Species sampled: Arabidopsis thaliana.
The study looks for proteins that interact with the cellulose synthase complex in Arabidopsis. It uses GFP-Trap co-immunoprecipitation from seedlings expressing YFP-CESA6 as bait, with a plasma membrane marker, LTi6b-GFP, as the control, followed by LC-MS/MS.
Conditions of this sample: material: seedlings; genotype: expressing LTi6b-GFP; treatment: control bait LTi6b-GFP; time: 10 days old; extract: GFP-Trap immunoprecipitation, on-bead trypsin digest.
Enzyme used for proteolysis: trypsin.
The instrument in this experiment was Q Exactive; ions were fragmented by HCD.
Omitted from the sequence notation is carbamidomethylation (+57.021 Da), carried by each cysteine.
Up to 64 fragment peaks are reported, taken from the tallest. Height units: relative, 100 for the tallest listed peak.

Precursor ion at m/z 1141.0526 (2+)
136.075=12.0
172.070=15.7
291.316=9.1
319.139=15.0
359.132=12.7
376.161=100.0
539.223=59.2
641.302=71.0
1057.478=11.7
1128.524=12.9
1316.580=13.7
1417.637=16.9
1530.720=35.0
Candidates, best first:
#1 [+43.0058]-QFGYIVLTTSAGIMDHEEAR	90%
Monoisotopic mass: 2280.0845 Da
Error: +2.7 ppm
Order not fixed by the main ion series: I5-V6, T9-S10, G12-D15, H16-R20
Ion assignments:
| m/z | ion |
|---|---|
| 136.075 | imm Y |
| 172.070 | b1 |
| 319.139 | b2 |
| 359.132 | b3-17 |
| 376.161 | b3 |
| 539.223 | b4 |
| 641.302 | y5 |
| 1057.478 | y9 |
| 1128.524 | y10 |
| 1316.580 | y12 |
| 1417.637 | y13 |
| 1530.720 | y14 |